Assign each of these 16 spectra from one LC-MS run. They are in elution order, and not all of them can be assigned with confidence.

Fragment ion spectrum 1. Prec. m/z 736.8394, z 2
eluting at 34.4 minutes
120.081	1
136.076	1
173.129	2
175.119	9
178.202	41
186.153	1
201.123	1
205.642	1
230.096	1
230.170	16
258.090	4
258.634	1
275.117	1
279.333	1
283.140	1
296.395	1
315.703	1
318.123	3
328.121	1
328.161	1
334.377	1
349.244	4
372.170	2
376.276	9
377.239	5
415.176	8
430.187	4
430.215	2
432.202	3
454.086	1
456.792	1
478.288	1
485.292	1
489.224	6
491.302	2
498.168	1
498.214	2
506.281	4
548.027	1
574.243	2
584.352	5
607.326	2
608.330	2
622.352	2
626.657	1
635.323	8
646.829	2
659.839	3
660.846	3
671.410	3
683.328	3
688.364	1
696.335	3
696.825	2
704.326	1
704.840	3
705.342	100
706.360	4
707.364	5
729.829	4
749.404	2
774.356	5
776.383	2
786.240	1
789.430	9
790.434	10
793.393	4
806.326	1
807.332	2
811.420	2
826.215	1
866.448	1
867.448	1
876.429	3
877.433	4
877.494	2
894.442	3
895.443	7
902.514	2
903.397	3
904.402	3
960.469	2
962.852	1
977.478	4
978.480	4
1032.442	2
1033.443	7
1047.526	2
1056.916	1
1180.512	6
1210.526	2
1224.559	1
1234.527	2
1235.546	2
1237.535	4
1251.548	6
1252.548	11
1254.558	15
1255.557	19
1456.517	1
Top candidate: [TMT6plex]-FEEASTM[Oxidation]PC[Carbamidomethyl]R
Reliability: 90%
Calculated monoisotopic mass: 1471.6638 Da
Matched intensity: 22%
Backbone bonds with an ion: 8 of 9
Residues the ladder does not order: P8-C9
Ion assignments:
  175.119 y1
  432.202 y3
  377.239 b1
  506.281 b2
  635.323 b3
  706.360 b4
  793.393 b5
  894.442 b6
  318.123 y2-NH3
  415.176 y3-NH3
  774.356 y7-CH4SO
  903.397 y8-CH4SO
  1032.442 y9-CH4SO
  876.429 b6-H2O
  977.478 b7-CH4SO
  349.244 a1
  478.288 a2
  607.326 a3
  866.448 a6
  704.840 prec-CH4SO²⁺
  120.081 Imm-F
  230.170 intact tag
  904.402 y8-CH4SO+i
  978.480 b7-CH4SO+i

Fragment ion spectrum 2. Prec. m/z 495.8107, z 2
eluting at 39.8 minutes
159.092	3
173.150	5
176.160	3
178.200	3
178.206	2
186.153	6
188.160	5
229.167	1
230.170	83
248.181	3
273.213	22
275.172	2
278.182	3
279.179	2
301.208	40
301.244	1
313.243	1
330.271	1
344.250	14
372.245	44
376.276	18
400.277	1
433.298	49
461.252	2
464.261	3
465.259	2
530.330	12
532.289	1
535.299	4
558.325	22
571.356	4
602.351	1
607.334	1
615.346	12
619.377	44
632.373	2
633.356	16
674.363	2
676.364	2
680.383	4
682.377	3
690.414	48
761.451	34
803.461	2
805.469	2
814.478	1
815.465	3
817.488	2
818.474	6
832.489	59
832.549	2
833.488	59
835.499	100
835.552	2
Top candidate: none found

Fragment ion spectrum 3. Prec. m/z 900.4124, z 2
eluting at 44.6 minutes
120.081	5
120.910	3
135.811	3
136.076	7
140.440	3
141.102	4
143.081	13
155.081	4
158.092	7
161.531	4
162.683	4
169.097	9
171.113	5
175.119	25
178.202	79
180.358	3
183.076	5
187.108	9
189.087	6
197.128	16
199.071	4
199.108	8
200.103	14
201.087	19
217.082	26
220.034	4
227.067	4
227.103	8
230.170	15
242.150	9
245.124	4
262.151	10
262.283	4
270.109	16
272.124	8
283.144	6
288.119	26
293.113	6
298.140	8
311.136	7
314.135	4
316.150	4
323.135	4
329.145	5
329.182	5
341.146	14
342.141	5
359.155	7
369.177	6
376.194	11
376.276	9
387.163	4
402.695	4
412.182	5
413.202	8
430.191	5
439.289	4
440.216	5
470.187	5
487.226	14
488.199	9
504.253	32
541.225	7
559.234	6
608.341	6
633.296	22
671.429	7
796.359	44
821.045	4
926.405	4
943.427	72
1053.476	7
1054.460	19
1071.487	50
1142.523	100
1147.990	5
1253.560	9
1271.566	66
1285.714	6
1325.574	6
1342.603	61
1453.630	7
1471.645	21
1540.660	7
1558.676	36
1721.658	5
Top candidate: none found

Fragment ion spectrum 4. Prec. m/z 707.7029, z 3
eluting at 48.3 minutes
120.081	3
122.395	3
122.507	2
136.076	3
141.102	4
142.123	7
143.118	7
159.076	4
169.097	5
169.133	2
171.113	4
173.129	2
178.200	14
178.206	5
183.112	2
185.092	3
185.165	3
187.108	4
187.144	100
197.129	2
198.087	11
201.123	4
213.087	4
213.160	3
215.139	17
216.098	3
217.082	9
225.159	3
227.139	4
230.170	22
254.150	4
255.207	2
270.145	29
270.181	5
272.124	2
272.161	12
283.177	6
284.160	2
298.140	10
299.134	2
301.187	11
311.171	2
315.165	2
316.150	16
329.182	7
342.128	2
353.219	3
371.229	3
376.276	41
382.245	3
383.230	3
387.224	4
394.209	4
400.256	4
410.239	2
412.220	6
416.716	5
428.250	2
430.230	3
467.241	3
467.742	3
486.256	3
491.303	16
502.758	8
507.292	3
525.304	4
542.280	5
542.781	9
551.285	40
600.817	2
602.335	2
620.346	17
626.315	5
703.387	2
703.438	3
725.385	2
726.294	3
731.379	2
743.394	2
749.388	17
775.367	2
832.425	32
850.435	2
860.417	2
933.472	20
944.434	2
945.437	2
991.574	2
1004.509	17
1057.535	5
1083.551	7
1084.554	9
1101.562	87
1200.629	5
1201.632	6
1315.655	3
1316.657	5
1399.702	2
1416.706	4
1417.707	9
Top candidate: no reliable match

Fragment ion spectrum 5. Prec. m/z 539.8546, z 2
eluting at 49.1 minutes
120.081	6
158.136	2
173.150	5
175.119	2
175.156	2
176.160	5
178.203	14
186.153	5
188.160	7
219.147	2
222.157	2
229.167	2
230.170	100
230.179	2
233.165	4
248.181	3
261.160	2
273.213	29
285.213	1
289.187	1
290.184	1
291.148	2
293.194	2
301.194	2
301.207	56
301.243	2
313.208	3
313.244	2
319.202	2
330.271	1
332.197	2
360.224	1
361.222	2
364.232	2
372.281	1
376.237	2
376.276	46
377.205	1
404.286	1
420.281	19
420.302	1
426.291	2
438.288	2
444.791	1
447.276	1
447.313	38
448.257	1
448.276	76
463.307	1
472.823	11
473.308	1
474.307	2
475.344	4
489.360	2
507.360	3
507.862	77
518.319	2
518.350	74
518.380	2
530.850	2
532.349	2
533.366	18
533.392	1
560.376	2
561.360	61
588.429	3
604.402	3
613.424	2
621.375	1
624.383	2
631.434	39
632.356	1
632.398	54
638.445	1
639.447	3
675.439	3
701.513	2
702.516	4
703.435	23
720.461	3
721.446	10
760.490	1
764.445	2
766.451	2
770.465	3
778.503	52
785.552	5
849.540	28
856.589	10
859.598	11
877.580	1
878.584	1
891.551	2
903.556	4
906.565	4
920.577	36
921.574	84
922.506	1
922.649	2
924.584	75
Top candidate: no reliable match

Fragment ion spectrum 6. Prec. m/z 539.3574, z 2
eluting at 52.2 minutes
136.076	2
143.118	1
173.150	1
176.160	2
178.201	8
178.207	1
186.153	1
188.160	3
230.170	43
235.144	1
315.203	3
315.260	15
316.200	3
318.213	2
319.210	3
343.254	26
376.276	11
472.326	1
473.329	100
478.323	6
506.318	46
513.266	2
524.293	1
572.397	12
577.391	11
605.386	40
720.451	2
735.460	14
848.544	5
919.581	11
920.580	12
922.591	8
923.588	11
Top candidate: none found

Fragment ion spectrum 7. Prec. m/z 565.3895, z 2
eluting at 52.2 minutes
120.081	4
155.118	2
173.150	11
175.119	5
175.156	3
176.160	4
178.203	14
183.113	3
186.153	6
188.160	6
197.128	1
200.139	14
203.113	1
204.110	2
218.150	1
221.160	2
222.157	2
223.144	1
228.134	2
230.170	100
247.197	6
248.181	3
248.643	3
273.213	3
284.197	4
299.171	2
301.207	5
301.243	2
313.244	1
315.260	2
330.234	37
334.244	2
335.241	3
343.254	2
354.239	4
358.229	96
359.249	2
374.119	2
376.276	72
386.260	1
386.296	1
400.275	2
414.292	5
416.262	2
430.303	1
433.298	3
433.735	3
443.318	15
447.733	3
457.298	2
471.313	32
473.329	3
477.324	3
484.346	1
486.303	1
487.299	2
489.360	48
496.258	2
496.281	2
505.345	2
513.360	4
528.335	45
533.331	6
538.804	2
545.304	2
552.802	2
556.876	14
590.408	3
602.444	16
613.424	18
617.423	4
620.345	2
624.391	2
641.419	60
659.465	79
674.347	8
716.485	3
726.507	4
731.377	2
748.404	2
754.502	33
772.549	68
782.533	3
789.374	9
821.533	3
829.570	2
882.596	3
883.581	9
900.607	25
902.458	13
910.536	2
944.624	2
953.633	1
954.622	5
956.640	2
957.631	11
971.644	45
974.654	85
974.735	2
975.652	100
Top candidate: [TMT6plex]-ALGGLLK[TMT6plex]
Reliability: 35%
Runners-up: [TMT6plex]-ALGGILK[TMT6plex] [35%]
Ion assignments under the best match:
  376.276 y1
  489.360 y2
  602.444 y3
  659.465 y4
  330.234 y4²⁺
  716.485 y5
  829.570 y6
  301.207 b1
  414.292 b2
  471.313 b3
  528.335 b4
  641.419 b5
  754.502 b6
  359.249 y1-NH3
  273.213 a1
  386.296 a2
  443.318 a3
  613.424 a5
  726.507 a6
  556.876 prec-NH3²⁺
  228.134 internal LGG
  284.197 internal GLL
  230.170 intact tag

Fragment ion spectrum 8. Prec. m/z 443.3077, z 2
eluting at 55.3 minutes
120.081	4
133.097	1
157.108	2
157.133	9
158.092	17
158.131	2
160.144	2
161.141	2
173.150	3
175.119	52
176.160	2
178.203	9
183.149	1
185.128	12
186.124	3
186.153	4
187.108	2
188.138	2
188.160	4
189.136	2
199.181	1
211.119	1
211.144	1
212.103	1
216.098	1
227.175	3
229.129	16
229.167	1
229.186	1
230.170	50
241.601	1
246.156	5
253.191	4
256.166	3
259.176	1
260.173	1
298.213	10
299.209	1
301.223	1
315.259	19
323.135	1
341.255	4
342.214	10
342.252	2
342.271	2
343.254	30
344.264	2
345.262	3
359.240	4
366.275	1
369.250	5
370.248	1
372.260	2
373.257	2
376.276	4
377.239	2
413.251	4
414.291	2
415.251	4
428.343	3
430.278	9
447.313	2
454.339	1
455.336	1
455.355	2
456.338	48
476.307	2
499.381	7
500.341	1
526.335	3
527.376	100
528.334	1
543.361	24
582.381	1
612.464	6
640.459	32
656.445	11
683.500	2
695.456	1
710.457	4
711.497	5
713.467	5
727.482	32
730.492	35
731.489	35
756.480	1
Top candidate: unidentified

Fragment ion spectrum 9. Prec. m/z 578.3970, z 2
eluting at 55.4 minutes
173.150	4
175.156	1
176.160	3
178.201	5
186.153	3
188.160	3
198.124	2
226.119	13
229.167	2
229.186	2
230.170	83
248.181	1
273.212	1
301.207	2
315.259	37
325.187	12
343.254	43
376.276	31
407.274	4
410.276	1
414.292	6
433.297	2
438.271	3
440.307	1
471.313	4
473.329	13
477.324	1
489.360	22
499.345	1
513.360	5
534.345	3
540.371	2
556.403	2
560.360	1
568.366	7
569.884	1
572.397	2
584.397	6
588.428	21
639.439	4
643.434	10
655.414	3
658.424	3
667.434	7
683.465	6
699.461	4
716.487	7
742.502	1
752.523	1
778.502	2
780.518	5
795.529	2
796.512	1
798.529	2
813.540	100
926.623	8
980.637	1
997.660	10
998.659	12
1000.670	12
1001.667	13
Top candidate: none found

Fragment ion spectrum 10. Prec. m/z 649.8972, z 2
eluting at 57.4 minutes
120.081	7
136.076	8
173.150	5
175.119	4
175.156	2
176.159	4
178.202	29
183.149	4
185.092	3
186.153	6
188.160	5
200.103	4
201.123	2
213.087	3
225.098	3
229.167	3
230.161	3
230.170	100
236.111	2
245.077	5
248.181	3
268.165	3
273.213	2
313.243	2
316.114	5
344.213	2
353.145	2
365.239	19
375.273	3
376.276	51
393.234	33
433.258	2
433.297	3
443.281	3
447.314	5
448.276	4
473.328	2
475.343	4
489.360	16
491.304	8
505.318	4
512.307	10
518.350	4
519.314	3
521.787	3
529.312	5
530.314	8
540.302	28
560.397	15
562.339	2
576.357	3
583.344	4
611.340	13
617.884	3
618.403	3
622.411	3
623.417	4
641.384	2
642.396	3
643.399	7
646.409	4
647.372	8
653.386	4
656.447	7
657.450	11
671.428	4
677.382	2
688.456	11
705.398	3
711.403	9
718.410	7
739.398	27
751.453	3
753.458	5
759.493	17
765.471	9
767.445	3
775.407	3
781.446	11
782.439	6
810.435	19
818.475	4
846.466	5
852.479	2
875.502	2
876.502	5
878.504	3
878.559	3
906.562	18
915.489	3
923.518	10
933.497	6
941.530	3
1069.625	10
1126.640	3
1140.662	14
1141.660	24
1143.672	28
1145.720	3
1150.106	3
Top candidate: [TMT6plex]-YFAQALK[TMT6plex]
Reliability: 85%
Calculated monoisotopic mass: 1297.7800 Da
Matched intensity: 52%
Backbone bonds with an ion: 6 of 6
Residues the ladder does not order: none
Ion assignments:
  376.276 y1
  489.360 y2
  560.397 y3
  688.456 y4
  759.493 y5
  906.562 y6
  393.234 b1
  540.302 b2
  611.340 b3
  739.398 b4
  810.435 b5
  923.518 b6
  671.428 y4-NH3
  365.239 a1
  512.307 a2
  583.344 a3
  711.403 a4
  782.439 a5
  641.384 prec-NH3²⁺
  120.081 Imm-F
  136.076 Imm-Y
  230.170 intact tag
Likely co-fragmented peptide: [TMT6plex]-GGVSLPALK[TMT6plex]/2 at m/z 650.42, with b2 344.213, b3 443.281, b4 530.314, b5 643.399, y4 657.450

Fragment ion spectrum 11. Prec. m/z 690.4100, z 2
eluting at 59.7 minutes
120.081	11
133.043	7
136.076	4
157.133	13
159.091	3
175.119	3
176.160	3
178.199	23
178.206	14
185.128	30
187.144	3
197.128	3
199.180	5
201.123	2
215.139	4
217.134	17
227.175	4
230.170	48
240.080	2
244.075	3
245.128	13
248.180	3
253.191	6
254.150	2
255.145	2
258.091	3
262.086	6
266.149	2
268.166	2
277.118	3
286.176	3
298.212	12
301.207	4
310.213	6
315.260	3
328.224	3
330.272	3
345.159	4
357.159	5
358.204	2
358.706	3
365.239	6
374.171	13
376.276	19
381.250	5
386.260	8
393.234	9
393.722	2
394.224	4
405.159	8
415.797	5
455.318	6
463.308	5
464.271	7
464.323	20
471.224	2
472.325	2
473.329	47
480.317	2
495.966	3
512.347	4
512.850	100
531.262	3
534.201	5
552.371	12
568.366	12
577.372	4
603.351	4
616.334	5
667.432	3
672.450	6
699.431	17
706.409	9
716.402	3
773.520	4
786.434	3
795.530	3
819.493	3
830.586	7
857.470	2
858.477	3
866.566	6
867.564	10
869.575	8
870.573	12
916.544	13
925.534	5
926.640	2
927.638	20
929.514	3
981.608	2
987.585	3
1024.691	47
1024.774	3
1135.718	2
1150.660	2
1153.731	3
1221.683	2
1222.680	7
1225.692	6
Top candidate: [TMT6plex]-YAPLGWSK[TMT6plex]
Reliability: 80%
Ion assignments:
  376.276 y1
  463.308 y2
  706.409 y4
  819.493 y5
  916.544 y6
  987.585 y7
  393.234 b1
  464.271 b2
  365.239 a1
  136.076 Imm-Y
  159.091 Imm-W
  230.170 intact tag

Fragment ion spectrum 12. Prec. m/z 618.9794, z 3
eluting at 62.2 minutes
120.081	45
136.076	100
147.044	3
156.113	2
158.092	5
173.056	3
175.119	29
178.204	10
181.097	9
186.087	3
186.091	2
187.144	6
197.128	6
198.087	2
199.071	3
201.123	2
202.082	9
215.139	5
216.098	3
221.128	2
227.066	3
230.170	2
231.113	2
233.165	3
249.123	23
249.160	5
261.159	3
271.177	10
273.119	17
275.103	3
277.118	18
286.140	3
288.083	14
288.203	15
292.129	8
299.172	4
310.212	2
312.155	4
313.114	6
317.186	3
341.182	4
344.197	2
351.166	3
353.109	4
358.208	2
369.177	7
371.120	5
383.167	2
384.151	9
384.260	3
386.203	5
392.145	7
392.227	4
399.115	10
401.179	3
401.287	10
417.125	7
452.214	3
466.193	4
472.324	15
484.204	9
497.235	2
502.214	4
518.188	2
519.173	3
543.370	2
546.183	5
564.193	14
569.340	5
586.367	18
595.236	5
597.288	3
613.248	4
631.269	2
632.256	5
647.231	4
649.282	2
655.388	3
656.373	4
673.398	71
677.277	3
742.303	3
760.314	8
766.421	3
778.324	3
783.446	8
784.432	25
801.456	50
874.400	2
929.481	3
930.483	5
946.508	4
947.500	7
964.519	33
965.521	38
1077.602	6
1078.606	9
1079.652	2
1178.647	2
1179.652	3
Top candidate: none found

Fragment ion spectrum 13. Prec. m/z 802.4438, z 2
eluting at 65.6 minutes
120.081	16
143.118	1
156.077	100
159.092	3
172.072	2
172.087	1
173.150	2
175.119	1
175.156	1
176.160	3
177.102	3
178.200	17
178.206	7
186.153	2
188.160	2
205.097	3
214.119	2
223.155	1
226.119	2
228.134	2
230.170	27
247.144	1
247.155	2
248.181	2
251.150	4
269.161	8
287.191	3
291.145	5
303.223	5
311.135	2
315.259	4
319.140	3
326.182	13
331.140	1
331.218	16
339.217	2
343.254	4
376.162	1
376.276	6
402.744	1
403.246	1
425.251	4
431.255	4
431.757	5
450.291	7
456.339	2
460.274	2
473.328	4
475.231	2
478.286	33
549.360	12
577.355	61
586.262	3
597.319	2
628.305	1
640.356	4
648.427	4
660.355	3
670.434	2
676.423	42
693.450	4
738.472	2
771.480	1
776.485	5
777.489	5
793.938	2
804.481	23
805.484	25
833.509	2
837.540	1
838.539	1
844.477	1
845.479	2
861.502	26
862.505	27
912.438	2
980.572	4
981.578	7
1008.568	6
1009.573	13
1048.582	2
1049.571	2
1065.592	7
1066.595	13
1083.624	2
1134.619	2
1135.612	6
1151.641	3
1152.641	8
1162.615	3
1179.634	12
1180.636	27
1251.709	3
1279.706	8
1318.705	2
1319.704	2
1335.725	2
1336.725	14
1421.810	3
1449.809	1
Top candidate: no reliable match

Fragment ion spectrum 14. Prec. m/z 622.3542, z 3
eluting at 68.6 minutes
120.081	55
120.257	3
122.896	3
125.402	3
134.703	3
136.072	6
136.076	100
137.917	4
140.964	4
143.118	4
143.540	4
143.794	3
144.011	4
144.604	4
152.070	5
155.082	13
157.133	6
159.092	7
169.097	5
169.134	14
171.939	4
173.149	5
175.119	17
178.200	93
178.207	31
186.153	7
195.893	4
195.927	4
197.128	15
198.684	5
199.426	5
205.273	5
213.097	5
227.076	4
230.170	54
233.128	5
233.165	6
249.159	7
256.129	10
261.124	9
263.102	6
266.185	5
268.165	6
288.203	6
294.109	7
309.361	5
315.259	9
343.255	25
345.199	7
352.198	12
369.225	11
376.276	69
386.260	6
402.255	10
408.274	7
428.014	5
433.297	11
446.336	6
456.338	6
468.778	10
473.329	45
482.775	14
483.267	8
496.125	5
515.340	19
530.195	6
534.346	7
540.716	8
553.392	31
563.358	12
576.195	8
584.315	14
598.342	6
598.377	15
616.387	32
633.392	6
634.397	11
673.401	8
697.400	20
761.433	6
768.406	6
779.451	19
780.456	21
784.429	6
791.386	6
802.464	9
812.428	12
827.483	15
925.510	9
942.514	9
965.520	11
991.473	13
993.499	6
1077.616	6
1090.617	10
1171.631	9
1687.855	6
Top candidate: unknown

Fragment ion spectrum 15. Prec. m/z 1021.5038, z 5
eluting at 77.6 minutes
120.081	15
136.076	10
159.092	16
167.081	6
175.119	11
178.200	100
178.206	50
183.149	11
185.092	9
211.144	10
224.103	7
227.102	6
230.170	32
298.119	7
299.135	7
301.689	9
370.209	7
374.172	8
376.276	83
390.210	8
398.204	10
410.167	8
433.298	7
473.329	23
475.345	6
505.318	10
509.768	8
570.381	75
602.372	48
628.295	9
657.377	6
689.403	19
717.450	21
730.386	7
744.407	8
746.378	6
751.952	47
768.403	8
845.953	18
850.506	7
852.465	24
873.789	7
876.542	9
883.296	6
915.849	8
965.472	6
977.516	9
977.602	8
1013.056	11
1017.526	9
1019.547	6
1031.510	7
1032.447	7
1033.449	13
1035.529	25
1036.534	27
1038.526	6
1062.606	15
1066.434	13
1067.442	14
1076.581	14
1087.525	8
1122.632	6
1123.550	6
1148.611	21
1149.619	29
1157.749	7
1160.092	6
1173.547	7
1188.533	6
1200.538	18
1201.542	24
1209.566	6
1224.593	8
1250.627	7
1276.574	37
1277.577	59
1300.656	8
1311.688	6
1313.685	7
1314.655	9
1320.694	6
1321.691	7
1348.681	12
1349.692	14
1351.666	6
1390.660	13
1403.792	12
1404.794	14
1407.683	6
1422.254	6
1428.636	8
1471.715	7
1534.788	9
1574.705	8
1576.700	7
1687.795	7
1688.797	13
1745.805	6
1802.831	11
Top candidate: unassigned

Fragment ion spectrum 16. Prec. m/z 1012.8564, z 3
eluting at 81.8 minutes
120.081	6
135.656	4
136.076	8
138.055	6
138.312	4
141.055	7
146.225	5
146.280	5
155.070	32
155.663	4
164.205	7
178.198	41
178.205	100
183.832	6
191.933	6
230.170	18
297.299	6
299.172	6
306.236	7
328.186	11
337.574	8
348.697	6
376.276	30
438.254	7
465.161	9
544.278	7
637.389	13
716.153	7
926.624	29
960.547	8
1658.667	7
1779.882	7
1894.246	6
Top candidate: unknown

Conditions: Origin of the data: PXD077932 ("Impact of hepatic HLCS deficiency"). This one is from Mus musculus. Recorded for this sample: run type: fraction series; material: liver; genotype: Hlcs floxed; time: 24 h fasted; tmt mix: eGFP-injected control and iCre-injected Hlcs liver knockout; fraction: 12. The protease used was trypsin. Measured on Orbitrap Fusion Lumos (HCD).